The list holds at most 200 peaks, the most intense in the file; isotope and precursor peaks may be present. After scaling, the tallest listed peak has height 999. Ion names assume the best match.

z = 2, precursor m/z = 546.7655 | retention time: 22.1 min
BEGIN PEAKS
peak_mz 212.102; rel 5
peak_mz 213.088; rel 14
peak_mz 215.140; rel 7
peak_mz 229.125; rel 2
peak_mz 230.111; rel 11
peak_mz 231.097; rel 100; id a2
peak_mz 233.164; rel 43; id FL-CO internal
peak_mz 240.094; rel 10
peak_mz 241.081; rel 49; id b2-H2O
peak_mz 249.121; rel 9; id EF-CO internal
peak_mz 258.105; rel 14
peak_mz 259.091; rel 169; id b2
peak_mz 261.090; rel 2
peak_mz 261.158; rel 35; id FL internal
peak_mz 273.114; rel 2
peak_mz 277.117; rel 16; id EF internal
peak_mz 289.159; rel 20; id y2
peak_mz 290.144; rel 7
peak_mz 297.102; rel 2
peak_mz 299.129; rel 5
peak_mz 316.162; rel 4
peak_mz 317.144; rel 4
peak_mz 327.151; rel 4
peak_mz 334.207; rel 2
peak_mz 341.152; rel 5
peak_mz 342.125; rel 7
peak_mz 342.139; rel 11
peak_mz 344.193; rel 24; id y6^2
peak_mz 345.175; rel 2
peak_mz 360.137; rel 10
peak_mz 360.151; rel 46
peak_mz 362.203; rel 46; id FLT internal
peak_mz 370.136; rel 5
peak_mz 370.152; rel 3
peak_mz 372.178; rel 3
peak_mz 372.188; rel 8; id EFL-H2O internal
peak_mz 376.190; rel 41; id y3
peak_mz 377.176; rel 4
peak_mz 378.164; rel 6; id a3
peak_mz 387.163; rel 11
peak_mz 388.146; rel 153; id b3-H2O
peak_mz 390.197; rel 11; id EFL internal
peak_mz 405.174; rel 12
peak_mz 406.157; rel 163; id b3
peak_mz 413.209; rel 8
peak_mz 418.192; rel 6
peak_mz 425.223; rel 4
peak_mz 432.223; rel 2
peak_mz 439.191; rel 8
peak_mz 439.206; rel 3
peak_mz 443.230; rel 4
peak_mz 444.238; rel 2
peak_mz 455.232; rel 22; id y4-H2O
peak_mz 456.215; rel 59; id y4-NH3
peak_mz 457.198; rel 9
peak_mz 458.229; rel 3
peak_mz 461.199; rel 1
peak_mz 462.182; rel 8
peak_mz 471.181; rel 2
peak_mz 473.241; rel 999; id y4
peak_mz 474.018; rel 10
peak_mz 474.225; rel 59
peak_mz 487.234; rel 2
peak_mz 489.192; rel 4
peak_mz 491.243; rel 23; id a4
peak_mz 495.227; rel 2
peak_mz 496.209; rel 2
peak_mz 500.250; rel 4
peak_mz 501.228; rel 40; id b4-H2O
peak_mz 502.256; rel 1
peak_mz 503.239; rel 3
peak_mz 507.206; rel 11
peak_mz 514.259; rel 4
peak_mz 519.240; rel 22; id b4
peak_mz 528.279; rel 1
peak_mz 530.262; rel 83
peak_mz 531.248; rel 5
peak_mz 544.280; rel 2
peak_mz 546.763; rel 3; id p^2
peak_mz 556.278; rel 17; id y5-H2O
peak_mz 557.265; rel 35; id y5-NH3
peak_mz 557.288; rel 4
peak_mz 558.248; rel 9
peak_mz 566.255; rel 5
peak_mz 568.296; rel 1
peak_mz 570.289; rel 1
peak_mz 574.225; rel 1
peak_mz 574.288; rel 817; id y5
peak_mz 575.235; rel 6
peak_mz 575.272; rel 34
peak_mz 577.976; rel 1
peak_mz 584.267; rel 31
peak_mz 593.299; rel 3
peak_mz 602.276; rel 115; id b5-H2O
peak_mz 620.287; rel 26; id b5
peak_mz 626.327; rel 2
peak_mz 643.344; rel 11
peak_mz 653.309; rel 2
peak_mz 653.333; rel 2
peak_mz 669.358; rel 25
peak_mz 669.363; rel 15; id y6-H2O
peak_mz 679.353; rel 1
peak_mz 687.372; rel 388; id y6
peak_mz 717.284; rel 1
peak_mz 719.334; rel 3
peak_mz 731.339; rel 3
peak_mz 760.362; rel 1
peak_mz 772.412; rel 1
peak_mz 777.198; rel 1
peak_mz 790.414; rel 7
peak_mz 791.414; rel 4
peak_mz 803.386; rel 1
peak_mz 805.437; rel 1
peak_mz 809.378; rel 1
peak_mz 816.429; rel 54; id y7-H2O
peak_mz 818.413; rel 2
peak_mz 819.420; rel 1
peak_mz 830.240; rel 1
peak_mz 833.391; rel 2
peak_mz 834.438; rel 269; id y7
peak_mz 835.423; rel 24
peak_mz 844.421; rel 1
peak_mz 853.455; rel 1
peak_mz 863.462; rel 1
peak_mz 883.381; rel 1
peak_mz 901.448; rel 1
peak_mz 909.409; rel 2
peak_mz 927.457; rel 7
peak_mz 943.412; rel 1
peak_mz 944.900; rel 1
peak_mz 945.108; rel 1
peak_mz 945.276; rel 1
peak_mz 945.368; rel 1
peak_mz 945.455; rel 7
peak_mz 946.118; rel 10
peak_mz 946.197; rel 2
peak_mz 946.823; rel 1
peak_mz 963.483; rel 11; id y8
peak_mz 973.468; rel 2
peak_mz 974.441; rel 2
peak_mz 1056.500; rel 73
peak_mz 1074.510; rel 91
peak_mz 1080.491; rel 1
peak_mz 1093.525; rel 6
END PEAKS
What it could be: {"Q[+0.9840]EFLTPSNR": "confident"}
PTMs: deamidation on Q1
Error: -7.6 ppm
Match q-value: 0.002
Precursor neutral mass: 1091.516 Da
Order taken from the database: N8-R9

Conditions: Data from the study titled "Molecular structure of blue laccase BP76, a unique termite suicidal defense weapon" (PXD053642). Source organism: Neocapritermes taracua. Conditions of this sample: material: purified blue laccase BP76 protein; extract: LysC and trypsin digest. Protease: trypsin. The mass spectrometer was timsTOF SCP.